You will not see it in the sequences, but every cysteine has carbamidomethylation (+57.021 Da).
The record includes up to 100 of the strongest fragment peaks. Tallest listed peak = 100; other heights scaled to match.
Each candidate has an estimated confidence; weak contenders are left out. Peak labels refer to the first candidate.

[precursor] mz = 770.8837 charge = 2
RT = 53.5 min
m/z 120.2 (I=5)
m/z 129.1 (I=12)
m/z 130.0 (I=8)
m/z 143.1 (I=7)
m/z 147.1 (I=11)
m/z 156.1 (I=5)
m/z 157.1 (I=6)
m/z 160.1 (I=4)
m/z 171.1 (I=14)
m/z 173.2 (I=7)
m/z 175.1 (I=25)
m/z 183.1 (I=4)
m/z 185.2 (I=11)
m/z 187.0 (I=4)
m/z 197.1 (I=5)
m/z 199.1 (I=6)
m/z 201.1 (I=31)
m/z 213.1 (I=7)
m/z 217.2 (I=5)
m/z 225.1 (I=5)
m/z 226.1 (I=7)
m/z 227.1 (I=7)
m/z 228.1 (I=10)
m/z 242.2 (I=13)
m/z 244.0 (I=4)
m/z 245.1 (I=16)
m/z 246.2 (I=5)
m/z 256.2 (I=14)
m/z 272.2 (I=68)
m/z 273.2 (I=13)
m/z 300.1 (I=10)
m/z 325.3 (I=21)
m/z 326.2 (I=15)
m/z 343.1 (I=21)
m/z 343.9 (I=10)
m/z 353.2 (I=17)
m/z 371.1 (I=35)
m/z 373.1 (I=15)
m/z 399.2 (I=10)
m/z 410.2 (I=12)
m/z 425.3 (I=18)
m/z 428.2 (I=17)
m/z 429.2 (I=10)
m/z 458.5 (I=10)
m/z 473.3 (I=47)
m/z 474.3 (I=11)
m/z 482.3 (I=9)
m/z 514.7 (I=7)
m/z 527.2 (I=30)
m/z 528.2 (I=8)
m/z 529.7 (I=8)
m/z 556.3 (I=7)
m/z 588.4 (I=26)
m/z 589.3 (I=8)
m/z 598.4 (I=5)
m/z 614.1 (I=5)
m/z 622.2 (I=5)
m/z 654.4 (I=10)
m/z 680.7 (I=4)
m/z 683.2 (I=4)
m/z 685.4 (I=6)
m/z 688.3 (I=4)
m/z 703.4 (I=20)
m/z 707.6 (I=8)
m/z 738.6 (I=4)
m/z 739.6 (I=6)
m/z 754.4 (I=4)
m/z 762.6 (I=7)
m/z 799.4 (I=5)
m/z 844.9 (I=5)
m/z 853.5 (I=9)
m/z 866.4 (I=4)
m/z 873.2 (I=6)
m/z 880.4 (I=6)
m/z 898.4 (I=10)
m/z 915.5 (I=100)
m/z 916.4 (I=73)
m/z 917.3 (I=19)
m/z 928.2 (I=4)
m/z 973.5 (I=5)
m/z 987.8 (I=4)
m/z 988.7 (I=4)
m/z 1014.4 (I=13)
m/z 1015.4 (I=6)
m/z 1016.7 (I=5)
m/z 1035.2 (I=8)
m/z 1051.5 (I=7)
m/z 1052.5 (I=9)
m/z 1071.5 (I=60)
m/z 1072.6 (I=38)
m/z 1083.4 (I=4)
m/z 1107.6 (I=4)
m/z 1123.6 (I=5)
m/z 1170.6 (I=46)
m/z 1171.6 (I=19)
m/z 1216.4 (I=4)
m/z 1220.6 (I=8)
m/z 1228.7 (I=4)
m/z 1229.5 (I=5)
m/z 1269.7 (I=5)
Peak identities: {"175.1": "y1", "473.3": "y4", "588.4": "y5", "703.4": "y6", "410.2": "y7++", "915.5": "y8", "458.5": "y8++", "1014.4": "y9", "1071.5": "y10", "1170.6": "y11", "1269.7": "y12", "201.1": "b2", "272.2": "b3", "371.1": "b4", "527.2": "b6", "157.1": "y1-H2O", "898.4": "y8-NH3", "183.1": "b2-H2O", "353.2": "b4-H2O", "1220.6": "b13-H2O", "173.2": "a2", "244.0": "a3", "343.1": "a4 or y3-NH3", "474.3": "y4 M+1", "528.2": "b6 M+1", "589.3": "y5 M+1", "916.4": "y8 M+1", "1015.4": "y9 M+1", "1072.6": "y10 M+1", "1171.6": "y11 M+1"}
Proposed peptide: EAAVVGVPDDDLGQR (99%)
Modifications: none | Elemental formula: C64H105N19O25 | Bonds covered: 11 of 14 | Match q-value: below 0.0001 | Source protein: Acyl-CoA synthase (MSMEG_5114, A0R2H4) | Precursor neutral mass: 1539.753 Da | Order not shown by the fragments: E1-A2, L12-Q14

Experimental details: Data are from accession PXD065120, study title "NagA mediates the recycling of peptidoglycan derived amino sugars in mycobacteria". This one is from Mycolicibacterium smegmatis. Experimental condition: material: whole cells; medium: Middlebrook 7H9; time: mid-exponential phase (OD600 0.8); genotype: nagA deletion mutant. Digestion protease: trypsin. Instrument of acquisition: Orbitrap Fusion. MS2 resolution: low (0.5 m/z tolerance).